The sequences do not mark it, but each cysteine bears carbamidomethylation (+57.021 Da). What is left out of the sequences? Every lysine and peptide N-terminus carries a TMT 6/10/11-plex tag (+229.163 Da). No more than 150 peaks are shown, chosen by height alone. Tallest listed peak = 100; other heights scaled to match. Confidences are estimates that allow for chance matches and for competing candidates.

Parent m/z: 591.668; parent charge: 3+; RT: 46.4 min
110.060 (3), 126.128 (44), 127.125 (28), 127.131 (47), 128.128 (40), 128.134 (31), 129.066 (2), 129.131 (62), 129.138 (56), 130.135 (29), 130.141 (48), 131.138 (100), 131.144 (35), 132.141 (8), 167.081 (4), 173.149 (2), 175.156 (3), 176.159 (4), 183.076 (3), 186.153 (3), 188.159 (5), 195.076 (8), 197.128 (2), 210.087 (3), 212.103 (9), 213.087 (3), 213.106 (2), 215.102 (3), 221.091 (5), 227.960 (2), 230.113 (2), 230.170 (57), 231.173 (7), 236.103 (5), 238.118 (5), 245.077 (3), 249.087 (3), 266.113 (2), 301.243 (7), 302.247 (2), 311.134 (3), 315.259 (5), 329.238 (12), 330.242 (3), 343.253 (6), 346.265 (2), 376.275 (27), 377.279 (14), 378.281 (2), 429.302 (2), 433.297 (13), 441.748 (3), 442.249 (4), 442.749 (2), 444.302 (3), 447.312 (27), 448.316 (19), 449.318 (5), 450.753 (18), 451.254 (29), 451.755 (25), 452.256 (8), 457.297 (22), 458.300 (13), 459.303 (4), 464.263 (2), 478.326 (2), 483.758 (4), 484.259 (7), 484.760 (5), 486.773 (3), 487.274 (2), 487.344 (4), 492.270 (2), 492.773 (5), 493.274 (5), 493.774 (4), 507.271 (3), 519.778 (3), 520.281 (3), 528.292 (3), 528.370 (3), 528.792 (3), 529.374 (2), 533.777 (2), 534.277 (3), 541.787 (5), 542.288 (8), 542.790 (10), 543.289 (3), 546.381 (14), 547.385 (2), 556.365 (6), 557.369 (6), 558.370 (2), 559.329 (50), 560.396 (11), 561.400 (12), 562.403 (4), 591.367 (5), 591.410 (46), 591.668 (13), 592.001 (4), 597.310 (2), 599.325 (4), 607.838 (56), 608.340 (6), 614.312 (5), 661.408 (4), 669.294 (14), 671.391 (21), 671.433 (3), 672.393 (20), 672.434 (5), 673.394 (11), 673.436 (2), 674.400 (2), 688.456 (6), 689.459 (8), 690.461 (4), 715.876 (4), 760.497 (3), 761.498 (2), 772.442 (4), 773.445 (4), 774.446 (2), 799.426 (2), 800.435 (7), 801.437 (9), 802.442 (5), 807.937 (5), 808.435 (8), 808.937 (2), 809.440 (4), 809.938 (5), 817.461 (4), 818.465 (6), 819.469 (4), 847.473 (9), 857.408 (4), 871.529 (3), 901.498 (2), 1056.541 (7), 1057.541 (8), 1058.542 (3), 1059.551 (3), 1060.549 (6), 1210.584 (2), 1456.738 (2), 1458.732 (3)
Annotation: y1 +K = 376.275 | y2 +G = 433.297 | y3 +I = 546.381 | y4 +D = 661.408 | y6 +GE = 847.473 | y9++ +PNR = 607.838 | y11++ +TD = 715.876 | b1 +I = 343.253 | b2 +T = 444.302 | b3 +D = 559.329 | b9++ = 614.312 | y3-H2O = 528.370 | y5-H2O = 772.442 | y9-NH3++ = 599.325 | b7-NH3++ = 483.758 | b9-NH3 = 1210.584 | a1 = 315.259 | precursor+++ = 591.668 | int(PNRGED) = 669.294 | intact tag = 230.170 | reporter = 126.128 | reporter = 127.125 | reporter = 127.131 | reporter = 128.128 | reporter = 128.134 | reporter = 129.131 | reporter = 129.138 | reporter = 130.135 | reporter = 130.141 | reporter = 131.138 | reporter = 131.144 | reporter iso1 = 132.141 | intact tag iso1 = 231.173 | y1 iso1 = 377.279 | y1 iso2 = 378.281 | y3-H2O iso1 = 529.374 | y3 iso1 = 547.385 | precursor+++ iso1 = 592.001 | y9++ iso1 = 608.340 | y5-H2O iso1 = 773.445 | y5-H2O iso2 = 774.446
Candidates:
1. ITDPNRGEDIGK	confident, 99%
Elemental formula: C70[13C]8H131N19[15N]2O25
Explained intensity: 56%
Bond coverage: 8 of 11
Source protein: Tripeptidyl-peptidase 2 (TppII, Q9V6K1)
Protein positions: 790-801
Organism: Drosophila melanogaster
Neutral mass: 1771.982 Da

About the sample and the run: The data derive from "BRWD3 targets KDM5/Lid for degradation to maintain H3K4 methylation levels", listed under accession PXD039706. Species: Drosophila melanogaster. Sample details: material: embryos; time: 18-24 h after egg laying; extract: anti-HA immunoprecipitation; mixed conditions: BRWD3-HA IP and Oregon-R control IP, 3 replicates each. The digest was prepared with trypsin. Peptides were fragmented with HCD and the spectra were recorded on Orbitrap Fusion.